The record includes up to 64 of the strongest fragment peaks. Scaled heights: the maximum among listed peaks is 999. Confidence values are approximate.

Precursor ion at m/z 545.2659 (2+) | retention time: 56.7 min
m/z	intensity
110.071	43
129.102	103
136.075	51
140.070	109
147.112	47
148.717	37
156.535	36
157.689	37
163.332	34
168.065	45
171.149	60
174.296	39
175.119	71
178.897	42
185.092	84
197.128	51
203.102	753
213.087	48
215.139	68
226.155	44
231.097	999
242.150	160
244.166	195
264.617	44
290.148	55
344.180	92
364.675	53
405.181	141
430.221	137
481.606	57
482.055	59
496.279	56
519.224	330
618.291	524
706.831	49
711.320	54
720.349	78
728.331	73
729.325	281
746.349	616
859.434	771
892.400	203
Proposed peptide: TEIQVNC(cm)PK
Est. probability: 0.99
Modifications: carboxymethylation on C7; Elemental formula: C45H76N12O17S; Calculated monoisotopic mass: 1088.5172 Da; Mass error: +0.0 ppm; Matched intensity: 77%; Bonds covered: 7 of 8; Protein: Synaptophysin-like protein 1 (Sypl1, O09117); Position in protein: 58-66; Taxon: Mus musculus; Neutral mass: 1088.517 Da; Residues whose order the peaks leave open: T1-E2
Matched peaks:
110.071	43	?
129.102	103	y1-H2O
136.075	51	?
140.070	109	?
147.112	47	y1
148.717	37	?
156.535	36	?
157.689	37	?
163.332	34	?
168.065	45	?
171.149	60	?
174.296	39	?
175.119	71	?
178.897	42	?
185.092	84	?
197.128	51	?
203.102	753	a2
213.087	48	b2-H2O
215.139	68	?
226.155	44	y2-H2O
231.097	999	b2
242.150	160	int. IQ
244.166	195	y2
264.617	44	?
290.148	55	?
344.180	92	b3
364.675	53	?
405.181	141	y3
430.221	137	y7++
481.606	57	?
482.055	59	?
496.279	56	?
519.224	330	y4
618.291	524	y5
706.831	49	?
711.320	54	?
720.349	78	?
728.331	73	?
729.325	281	y6-NH3
746.349	616	y6
859.434	771	y7
892.400	203	?

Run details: Source organism: Mus musculus. The enzyme used for digestion was trypsin. Instrument for these spectra: Orbitrap Fusion.